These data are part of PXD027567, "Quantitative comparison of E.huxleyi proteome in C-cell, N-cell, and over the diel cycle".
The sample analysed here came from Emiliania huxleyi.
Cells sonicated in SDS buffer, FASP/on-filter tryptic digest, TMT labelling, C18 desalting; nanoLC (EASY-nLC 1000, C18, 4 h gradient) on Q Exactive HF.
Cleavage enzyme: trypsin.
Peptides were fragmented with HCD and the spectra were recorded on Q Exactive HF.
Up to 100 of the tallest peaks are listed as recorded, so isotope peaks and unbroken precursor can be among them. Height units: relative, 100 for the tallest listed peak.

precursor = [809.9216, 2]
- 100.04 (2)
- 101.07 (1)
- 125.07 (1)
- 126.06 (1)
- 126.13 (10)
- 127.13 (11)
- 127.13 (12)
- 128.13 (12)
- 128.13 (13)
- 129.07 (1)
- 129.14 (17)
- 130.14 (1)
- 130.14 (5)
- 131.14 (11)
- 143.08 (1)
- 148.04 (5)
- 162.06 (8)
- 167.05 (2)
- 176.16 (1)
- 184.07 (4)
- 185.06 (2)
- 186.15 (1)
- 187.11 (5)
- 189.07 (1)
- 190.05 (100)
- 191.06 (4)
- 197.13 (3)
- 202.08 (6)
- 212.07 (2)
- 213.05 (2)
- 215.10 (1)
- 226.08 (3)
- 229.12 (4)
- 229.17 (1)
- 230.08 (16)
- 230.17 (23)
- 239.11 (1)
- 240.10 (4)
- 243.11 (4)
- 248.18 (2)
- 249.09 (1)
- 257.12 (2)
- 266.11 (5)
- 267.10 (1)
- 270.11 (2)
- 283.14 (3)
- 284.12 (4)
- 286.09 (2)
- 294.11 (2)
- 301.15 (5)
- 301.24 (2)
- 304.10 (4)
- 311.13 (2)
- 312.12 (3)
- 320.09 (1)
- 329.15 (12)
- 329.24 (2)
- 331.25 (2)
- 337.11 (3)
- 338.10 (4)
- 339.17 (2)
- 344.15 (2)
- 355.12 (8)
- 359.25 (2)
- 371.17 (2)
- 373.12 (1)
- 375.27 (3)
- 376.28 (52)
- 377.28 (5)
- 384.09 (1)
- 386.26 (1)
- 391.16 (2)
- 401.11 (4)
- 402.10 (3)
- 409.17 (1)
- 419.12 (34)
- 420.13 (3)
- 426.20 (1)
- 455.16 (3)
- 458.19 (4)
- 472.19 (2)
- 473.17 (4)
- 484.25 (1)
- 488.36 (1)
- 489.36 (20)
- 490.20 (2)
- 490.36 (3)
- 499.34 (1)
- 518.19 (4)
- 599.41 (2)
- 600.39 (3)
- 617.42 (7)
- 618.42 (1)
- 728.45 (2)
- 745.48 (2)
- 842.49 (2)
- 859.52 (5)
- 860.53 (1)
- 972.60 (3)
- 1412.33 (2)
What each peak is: 101.07 imm Q | 126.13 reporter | 127.13 reporter | 127.13 reporter | 128.13 reporter | 128.13 reporter | 129.14 reporter | 130.14 reporter | 130.14 reporter | 131.14 reporter | 162.06 a1 | 187.11 internal DV-CO | 190.05 b1 | 191.06 b1 13C | 202.08 internal ND-CO | 215.10 internal DV | 229.12 internal VE | 230.08 internal ND | 230.17 tag ion | 240.10 b2-CH4SO | 243.11 internal NQ | 257.12 internal QQ | 286.09 b2-H2O | 304.10 b2 | 329.15 internal NDV | 344.15 internal DVE | 355.12 b3-CH4SO | 359.25 y1-NH3 | 371.17 internal NQQ | 376.28 y1 | 377.28 y1 13C | 401.11 b3-H2O | 402.10 b3-NH3 | 419.12 b3 | 420.13 b3 13C | 458.19 internal NDVE | 484.25 internal INQQ | 489.36 y2 | 490.20 a4 | 490.36 y2 13C | 518.19 b4 | 599.41 y3-H2O | 600.39 y3-NH3 | 617.42 y3 | 618.42 y3 13C | 728.45 y4-NH3 | 745.48 y4 | 842.49 y5-NH3 | 859.52 y5 | 860.53 y5 13C | 972.60 y6
ID: [Acetyl]-M[Oxidation]NDVEINQQIK[TMT6plex] (prob. 0.99)
Modified residues: acetylation on the N-terminus, oxidation on M1 and a TMT 6/10/11-plex tag on K11
Theoretical neutral mass: 1617.8235 Da
Mass error: +3.2 ppm
Share of listed intensity explained: 83%
Backbone bonds with an ion: 10 of 10
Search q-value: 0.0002